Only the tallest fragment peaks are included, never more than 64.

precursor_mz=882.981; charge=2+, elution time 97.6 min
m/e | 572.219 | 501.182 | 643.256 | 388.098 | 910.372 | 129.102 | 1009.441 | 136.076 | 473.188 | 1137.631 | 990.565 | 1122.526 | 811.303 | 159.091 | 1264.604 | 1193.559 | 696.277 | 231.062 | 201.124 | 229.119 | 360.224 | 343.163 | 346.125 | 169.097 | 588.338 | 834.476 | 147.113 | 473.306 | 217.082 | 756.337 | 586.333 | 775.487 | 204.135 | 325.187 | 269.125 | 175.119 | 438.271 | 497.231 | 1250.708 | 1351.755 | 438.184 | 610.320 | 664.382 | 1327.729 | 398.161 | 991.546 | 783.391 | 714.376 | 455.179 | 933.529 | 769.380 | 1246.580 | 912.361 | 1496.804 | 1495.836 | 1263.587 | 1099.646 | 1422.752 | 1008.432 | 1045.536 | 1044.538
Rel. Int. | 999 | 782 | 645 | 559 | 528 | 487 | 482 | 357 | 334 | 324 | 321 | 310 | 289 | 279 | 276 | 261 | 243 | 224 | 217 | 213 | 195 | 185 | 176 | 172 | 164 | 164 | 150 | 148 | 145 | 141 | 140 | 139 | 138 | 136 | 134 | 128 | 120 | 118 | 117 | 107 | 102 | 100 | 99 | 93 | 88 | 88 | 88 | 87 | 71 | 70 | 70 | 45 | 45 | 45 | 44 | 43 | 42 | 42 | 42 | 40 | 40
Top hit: VENATLFGVFVDIGVGK
Chance of being right: 99%
PTMs: none
Elemental formula: C82H129N19O24
Calculated monoisotopic mass: 1763.9458 Da
Bond coverage: 13 of 16
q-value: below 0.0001
Organism: Mus musculus
Neutral mass: 1763.947 Da
Residues the ladder does not order: V1-E2, F10-V11, G14-V15
Peak annotations:
| m/z | ion |
|---|---|
| 129.102 | y(1)-H2O |
| 147.113 | y(1) |
| 201.124 | a(2) |
| 204.135 | y(2) |
| 229.119 | b(2) |
| 343.163 | b(3) |
| 360.224 | y(4) |
| 473.306 | y(5) |
| 497.231 | b(5)-H2O |
| 588.338 | y(6) |
| 610.320 | b(6)-H2O |
| 834.476 | y(8) |
| 933.529 | y(9) |
| 990.565 | y(10) |
| 1137.631 | y(11) |
| 1250.708 | y(12) |
| 1351.755 | y(13) |

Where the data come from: The sample analysed here came from Mus musculus. Recorded for this sample: material: nuclear extract; extract: GFP-trap immunoprecipitate. For digestion, trypsin was used. Acquisition: HCD on Q Exactive HF-X.